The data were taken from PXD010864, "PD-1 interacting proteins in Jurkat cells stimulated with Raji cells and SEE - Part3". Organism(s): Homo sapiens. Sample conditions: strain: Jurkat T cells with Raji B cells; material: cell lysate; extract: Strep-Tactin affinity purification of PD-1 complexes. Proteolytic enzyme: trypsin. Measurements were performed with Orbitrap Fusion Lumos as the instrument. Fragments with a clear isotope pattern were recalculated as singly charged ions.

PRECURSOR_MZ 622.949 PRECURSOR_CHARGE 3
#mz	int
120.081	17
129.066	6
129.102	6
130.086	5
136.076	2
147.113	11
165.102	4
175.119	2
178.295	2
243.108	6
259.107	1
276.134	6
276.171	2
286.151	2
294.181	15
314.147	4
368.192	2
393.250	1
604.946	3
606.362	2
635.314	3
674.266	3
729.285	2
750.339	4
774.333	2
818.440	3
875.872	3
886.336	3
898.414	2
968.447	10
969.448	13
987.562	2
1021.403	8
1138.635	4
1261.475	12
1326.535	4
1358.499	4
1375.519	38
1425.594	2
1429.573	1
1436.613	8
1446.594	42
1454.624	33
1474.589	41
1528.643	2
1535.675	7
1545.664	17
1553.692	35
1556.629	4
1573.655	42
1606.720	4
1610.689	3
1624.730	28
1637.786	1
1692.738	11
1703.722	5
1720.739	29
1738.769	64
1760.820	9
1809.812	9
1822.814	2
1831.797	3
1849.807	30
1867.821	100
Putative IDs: no confident match